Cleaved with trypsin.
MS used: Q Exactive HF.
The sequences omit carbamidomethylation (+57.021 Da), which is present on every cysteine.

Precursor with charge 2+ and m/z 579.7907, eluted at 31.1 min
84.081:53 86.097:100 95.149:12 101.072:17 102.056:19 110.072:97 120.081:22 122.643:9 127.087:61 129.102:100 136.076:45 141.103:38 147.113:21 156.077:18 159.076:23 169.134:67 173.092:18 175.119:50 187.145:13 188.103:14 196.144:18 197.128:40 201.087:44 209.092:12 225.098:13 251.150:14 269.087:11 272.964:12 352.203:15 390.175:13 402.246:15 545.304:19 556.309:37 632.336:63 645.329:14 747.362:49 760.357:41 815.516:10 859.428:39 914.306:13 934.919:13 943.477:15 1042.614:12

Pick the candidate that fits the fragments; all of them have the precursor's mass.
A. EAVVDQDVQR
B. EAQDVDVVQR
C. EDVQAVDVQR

Best fit: A

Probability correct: 99%
Ion assignments: 101.072 [Q immonium] | 102.056 [a1] | 173.092 [a2] | 175.119 [y1] | 201.087 [b2] | 402.246 [y3] | 645.329 [y5] | 760.357 [y6] | 859.428 [y7]